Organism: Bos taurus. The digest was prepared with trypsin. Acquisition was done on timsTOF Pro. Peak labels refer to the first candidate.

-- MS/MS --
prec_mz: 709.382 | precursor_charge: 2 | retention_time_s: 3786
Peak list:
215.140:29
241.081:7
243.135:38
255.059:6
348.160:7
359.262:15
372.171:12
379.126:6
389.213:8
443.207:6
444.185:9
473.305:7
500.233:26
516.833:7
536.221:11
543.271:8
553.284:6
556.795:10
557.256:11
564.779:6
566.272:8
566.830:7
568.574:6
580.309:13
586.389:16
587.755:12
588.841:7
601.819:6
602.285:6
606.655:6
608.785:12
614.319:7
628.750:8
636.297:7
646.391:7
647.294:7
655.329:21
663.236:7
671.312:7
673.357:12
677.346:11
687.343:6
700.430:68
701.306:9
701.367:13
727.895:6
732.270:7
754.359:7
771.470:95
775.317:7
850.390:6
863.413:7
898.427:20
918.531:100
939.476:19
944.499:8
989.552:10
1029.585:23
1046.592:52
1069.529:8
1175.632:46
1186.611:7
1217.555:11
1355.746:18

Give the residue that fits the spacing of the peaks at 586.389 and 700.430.
Observed difference: 114.041. Matching residue: asparagine (N). Residue mass: 114.043.

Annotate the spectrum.
ion	m/z
y(3) +IVK	359.262
y(4) +N	473.305
y(5) +L	586.389
y(6) +N	700.430
y(7) +A	771.470
y(8) +F	918.531
y(9) +Q	1046.592
y(10) +E	1175.632
b(2) +IE	243.135
b(3) +E	372.171
b(4) +Q	500.233
b(5) +F	647.294
y(9)-NH3	1029.585
b(6)-NH3	701.306
a(2)	215.140

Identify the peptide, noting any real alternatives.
{"IEEQFANLNIVK": "near certain"}

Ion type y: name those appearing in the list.
y3, y4, y5, y6, y7, y8, y9 and y10.

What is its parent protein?
WD repeat-containing protein 89 (WDR89, Q3ZBK1), residues 4 to 15.

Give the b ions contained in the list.
b2, b3, b4 and b5.